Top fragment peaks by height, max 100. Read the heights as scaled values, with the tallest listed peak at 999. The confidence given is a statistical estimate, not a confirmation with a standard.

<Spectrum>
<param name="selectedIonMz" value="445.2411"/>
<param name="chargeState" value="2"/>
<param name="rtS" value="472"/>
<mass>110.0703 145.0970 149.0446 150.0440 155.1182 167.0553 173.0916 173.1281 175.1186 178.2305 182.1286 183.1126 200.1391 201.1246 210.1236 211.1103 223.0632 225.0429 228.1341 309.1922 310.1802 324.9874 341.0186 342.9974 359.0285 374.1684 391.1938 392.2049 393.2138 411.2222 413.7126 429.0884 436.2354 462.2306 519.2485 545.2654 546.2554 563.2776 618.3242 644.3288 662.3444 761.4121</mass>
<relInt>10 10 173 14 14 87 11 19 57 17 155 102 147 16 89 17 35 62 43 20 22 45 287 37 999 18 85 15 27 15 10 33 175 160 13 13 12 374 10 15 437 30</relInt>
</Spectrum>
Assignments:
| m/z | ion |
|---|---|
| 175.1186 | y1 +R |
| 391.1938 | y3 +SE |
| 462.2306 | y4 +A |
| 563.2776 | y5 +T |
| 662.3444 | y6 +V |
| 761.4121 | y7 +V |
| 228.1341 | b2 +QV |
| 374.1684 | y3-NH3 |
| 545.2654 | y5-H2O |
| 546.2554 | y5-NH3 |
| 644.3288 | y6-H2O |
| 210.1236 | b2-H2O |
| 211.1103 | b2-NH3 |
| 309.1922 | b3-H2O |
| 411.2222 | b4-NH3 |
| 200.1391 | a2 |
| 436.2354 | prec-H2O++ |
| 145.0970 | int(TA-CO) |
| 173.0916 | int(TA) |
| 173.1281 | int(VT-CO) |
| 183.1126 | int(VT-H2O) |
| 201.1246 | int(VT) |
Possible sequences:
1) QVVTASER, probability 99%
Mods: none
Calculated monoisotopic mass: 888.4665 Da
Intensity explained: 48%
Observed mass: 888.468 Da

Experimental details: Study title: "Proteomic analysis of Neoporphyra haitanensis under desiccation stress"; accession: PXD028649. Taxonomy: Pyropia haitanensis. Recorded for this sample: material: thalli; treatment: desiccation to 5% relative water content. Digestion: trypsin. Spectra were acquired by HCD fragmentation; the instrument was Orbitrap Fusion Lumos.